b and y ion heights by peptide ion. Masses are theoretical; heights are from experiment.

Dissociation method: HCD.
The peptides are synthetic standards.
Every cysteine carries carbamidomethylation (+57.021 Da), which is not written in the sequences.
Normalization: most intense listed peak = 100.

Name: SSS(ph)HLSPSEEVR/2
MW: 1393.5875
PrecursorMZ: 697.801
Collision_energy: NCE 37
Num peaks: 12
175.119 14 y1
274.187 27 y2
358.682 2 y6^2
403.230 6 y3
479.129 2 b4
527.270 5 y9^2
532.273 3 y4
619.305 5 y5
716.357 58 y6
803.389 100 y7
916.473 46 y8
1053.532 3 y9

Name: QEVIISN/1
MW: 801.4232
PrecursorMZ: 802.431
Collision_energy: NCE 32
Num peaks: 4
220.093 17 y2
258.108 41 b2
357.177 100 b3
470.261 41 b4

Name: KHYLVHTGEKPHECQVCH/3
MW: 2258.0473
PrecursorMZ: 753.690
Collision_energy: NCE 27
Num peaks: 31
156.077 56 y1
266.161 26 b2
316.107 32 y2
415.176 3 y3
429.224 15 b3
533.277 9 b9^2
533.713 32 y8^2
542.309 12 b4
597.325 21 b10^2
597.761 12 y9^2
641.377 21 b5
645.851 3 b11^2
690.793 12 y11^2
703.265 6 y5
714.381 9 b12^2
741.317 21 y12^2
778.436 6 b6
778.902 6 b13^2
809.846 59 y13^2
832.308 6 y6
859.380 32 y14^2
879.484 6 b7
915.922 47 y15^2
922.947 9 b15^2
969.367 6 y7
972.481 29 b16^2
997.454 100 y16^2
1052.496 38 b17^2
1065.548 9 b9
1065.983 26 y17^2
1193.643 9 b10

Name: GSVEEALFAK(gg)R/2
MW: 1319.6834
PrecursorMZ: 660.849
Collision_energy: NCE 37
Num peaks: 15
145.061 4 b2
175.119 31 y1
244.129 8 b3
373.172 6 b4
374.727 1 y5^2
417.257 14 y2
488.294 44 y3
502.214 2 b5
573.251 3 b6
635.362 100 y4
748.446 76 y5
819.484 95 y6
948.526 76 y7
1077.569 58 y8
1176.637 3 y9

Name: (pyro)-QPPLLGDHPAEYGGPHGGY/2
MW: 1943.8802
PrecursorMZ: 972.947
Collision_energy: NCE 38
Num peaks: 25
182.081 3 y1
209.092 100 b2
306.145 100 b3
419.229 44 b4
433.183 25 y4
530.236 18 y5
532.313 16 b5
587.257 16 y6
589.334 4 b6
621.270 2 y12^2
644.279 25 y7
807.342 20 y8
841.420 26 b8
936.385 10 y9
938.473 5 b9
1007.422 11 y10
1009.510 7 b10
1104.474 47 y11
1138.553 15 b11
1241.533 6 y12
1301.616 3 b12
1358.638 6 b13
1413.582 9 y14
1415.659 22 b14
1526.666 3 y15

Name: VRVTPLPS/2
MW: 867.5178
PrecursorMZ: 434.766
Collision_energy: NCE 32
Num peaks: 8
203.103 100 y2
228.650 3 b4^2
256.177 2 b2
277.176 5 b5^2
355.245 2 b3
456.293 21 b4
553.346 3 b5
666.430 74 b6

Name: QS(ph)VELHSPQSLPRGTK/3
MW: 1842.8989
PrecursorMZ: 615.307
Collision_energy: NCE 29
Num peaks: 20
147.113 9 y1
279.672 8 y5^2
296.064 5 b2
379.730 8 y7^2
387.663 6 b6^2
431.179 4 b7^2
443.759 4 y8^2
492.285 100 y9^2
535.801 53 y10^2
558.336 94 y5
604.331 51 y11^2
660.873 34 y12^2
671.420 15 y6
725.394 35 y13^2
758.452 51 y7
774.928 26 y14^2
858.427 9 y15^2
886.510 12 y8
983.563 49 y9
1070.595 15 y10

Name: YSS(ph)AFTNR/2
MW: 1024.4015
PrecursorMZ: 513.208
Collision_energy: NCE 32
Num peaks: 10
175.119 32 y1
251.103 27 b2
269.143 13 y4^2
289.162 18 y2
390.210 85 y3
418.101 7 b3
537.278 100 y4
608.315 63 y5
775.313 23 y6
862.345 10 y7